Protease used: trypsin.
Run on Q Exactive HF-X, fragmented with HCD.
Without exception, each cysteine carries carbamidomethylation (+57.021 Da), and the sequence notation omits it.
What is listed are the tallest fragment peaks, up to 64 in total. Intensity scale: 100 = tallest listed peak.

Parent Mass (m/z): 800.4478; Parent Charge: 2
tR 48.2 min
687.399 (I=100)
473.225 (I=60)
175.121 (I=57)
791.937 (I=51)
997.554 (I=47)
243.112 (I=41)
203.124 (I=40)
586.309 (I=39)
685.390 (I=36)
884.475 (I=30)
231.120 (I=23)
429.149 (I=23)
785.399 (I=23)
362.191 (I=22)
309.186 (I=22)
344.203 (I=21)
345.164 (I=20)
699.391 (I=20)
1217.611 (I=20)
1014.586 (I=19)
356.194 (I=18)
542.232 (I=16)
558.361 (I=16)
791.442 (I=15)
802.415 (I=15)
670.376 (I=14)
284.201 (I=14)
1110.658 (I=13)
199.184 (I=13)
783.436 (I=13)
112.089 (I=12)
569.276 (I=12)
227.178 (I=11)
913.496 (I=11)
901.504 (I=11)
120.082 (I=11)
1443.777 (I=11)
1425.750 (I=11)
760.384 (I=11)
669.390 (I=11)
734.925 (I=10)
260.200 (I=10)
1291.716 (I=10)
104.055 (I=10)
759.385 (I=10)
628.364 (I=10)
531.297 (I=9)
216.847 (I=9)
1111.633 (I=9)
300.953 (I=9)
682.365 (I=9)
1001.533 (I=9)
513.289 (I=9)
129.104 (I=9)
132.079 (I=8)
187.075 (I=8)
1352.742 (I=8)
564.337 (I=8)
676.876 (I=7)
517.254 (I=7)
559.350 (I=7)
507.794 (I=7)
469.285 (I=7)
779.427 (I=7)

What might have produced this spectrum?
MVNQIIVDELNRR (0.99)

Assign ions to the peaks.
* 104.055 = immonium M
* 112.089 = immonium R-17
* 175.121 = y1
* 199.184 = int. II-28
* 203.124 = a2
* 227.178 = int. II
* 231.120 = b2
* 243.112 = int. NQ
* 345.164 = b3
* 469.285 = int. NQII
* 473.225 = b4
* 507.794 = y8^2
* 513.289 = int. ELNR
* 564.337 = y9^2
* 586.309 = b5
* 628.364 = y10^2
* 669.390 = y5-18
* 670.376 = y5-17
* 676.876 = y11-17^2
* 682.365 = b6-17
* 685.390 = y11^2
* 687.399 = y5
* 699.391 = b6
* 734.925 = y12^2
* 785.399 = y6-17
* 791.442 = precursor-18^2
* 791.937 = precursor-17^2
* 884.475 = y7-17
* 901.504 = y7
* 913.496 = b8
* 997.554 = y8-17
* 1014.586 = y8
* 1352.742 = y11-17

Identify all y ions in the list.
y1, y5, y7, y8, y9, y10, y11 and y12.

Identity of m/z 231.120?
Ion b2 is the peak at m/z 231.120: the first 2 residues (MV), charge 1+.